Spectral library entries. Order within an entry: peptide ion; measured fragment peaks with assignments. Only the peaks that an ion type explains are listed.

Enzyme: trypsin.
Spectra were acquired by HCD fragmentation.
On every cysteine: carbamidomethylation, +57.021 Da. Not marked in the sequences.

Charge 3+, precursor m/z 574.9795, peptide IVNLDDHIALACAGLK
129.102;81 y1-H2O | 130.086;30 y1-NH3 | 133.043;11 imm C(cam) | 147.113;46 y1 | 185.165;100 a2 | 213.160;22 b2 | 260.196;9 y2 | 289.095;10 int. CAG | 317.218;17 y3 | 368.120;9 int. DDH |
388.255;12 y4 | 548.291;8 y5 | 619.324;17 y6 | 732.406;9 y7 | 803.443;33 y8 | 916.532;11 y9
Probability: 99%

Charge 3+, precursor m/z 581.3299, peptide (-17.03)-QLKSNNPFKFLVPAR
120.081;100 imm F | 158.092;11 y1-NH3 | 175.119;34 y1 | 197.128;11 a2 | 326.183;20 y3-NH3 | 343.207;24 y3 | 442.276;16 y4 | 554.297;7 b5 | 555.362;18 y5 | 651.308;9 b6-NH3 |
668.336;13 b6 | 702.429;37 y6 | 830.527;15 y7
Probability: 99%

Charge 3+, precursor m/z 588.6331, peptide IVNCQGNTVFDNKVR
133.043;18 imm C(cam) | 158.092;9 y1-NH3 | 173.128;8 int. TV-CO | 175.119;42 y1 | 183.113;16 int. TV-H2O | 185.165;100 a2 | 201.123;6 int. TV | 213.159;26 b2 | 214.118;8 int. VN | 247.085;8 int. NC-CO |
255.109;7 int. GNT-H2O | 273.120;8 int. GNT | 274.187;15 y2 | 275.080;23 int. NC | 289.096;11 int. CQ | 389.713;11 y6++ | 402.283;6 y3 | 403.139;7 int. NCQ | 499.298;9 y4-NH3 | 516.324;58 y4 |
630.825;6 y11-NH3++ | 631.352;29 y5 | 761.399;8 y6-NH3 | 778.420;74 y6 | 877.489;21 y7 | 978.534;15 y8 | 1092.581;7 y9 | 1132.577;8 y10-NH3 | 1149.600;29 y10 | 1260.631;7 y11-NH3 |
1277.658;9 y11
Probability: 99%